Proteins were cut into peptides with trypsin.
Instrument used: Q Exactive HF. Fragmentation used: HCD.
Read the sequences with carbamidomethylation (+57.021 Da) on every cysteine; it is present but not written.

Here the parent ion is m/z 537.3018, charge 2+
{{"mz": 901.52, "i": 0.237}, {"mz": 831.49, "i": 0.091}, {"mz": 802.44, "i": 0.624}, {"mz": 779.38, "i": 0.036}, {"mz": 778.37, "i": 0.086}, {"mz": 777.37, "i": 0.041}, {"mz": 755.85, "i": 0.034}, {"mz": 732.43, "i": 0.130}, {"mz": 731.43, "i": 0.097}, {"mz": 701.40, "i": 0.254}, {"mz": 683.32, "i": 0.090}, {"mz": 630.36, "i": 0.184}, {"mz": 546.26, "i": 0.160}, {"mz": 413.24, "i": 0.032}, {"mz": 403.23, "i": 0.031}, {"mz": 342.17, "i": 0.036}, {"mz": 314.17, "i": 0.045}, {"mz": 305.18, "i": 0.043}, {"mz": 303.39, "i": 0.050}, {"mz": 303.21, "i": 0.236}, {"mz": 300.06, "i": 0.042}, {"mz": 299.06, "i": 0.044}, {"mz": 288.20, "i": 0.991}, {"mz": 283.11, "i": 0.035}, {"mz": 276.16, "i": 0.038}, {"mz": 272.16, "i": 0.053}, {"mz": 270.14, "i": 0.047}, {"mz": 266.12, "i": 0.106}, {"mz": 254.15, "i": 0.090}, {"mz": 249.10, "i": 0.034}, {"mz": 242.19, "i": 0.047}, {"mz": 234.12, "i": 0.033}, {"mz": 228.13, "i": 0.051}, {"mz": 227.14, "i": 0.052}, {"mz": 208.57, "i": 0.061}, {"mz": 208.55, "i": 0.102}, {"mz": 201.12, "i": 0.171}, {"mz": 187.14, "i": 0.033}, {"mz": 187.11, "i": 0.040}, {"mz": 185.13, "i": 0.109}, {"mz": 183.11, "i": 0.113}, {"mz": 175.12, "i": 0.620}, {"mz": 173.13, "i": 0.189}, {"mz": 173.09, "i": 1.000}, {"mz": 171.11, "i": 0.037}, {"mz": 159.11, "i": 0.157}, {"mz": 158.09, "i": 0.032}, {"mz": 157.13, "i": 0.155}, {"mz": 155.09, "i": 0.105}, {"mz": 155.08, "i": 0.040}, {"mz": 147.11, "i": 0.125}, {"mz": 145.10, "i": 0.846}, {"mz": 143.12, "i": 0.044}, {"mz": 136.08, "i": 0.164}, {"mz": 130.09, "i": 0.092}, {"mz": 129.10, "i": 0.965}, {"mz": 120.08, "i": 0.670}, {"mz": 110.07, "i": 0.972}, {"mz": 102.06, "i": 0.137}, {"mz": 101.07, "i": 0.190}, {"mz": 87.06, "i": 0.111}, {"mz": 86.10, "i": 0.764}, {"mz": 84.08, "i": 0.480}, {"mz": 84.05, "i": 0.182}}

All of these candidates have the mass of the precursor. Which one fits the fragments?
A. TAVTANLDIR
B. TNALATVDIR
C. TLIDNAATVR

A, peptide TAVTANLDIR. Matched fragment ions of the b and y series: 9 for A, 3 for B and 1 for C.

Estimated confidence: 99%
Assigned peaks: {"175.12": "y1", "288.20": "y2", "403.23": "y3", "630.36": "y5", "701.40": "y6", "802.44": "y7", "901.52": "y8", "173.09": "b2", "272.16": "b3", "158.09": "y1-NH3", "155.08": "b2-H2O", "254.15": "b3-H2O", "145.10": "a2", "143.12": "AV-CO internal", "171.11": "AV internal", "173.13": "VT-CO internal", "183.11": "VT-H2O internal", "201.12": "VT internal", "228.13": "NL internal", "86.10": "immonium L/I", "87.06": "immonium N"}